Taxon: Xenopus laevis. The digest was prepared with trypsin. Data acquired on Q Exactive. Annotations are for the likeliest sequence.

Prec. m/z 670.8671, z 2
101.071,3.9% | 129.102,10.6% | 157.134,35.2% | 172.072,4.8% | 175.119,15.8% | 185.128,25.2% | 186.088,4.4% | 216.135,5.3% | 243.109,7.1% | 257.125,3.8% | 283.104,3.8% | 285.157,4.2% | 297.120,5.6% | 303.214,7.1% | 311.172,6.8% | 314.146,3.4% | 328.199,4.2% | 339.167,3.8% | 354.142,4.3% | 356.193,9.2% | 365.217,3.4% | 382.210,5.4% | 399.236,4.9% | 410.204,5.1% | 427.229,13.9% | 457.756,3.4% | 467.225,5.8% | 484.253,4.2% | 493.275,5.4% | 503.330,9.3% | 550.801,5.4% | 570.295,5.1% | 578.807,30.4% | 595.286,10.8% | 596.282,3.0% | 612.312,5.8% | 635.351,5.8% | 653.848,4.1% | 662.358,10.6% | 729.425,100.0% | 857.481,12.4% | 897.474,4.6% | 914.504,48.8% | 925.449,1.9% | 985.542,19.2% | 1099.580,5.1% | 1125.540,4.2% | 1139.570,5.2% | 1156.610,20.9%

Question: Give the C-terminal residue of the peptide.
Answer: Arginine (R)

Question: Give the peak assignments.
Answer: y1 +R at 175.12, y2 +K at 303.21, y4 +SI at 503.33, y6 +PE at 729.43, y6^2 at 365.22, y7 +Q at 857.48, y8 +G at 914.50, y8^2 at 457.76, y9 +A at 985.54, y9^2 at 493.28, y10 +N at 1099.58, y11 +G at 1156.61, y11^2 at 578.81, y12^2 +L at 635.35, b2 +AL at 185.13, b4 +GN at 356.19, b5 +A at 427.23, b6 +G at 484.25, b7 +Q at 612.31, y8-NH3 at 897.47, y11-NH3 at 1139.57, y11-NH3^2 at 570.30, b4-NH3 at 339.17, b5-NH3 at 410.20, b6-NH3 at 467.23, b7-NH3 at 595.29, a2 at 157.13, a4 at 328.20, a5 at 399.24, p-NH3^2 at 662.36, int. GN at 172.07, int. NA at 186.09, int. GNA at 243.11, int. AGQ at 257.13, int. LGN at 285.16, immonium Q at 101.07

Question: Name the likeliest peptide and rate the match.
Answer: ALGNAGQPESIKR (99%)

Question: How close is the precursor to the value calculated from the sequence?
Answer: The expected m/z is 670.8677, making the error -0.9 ppm.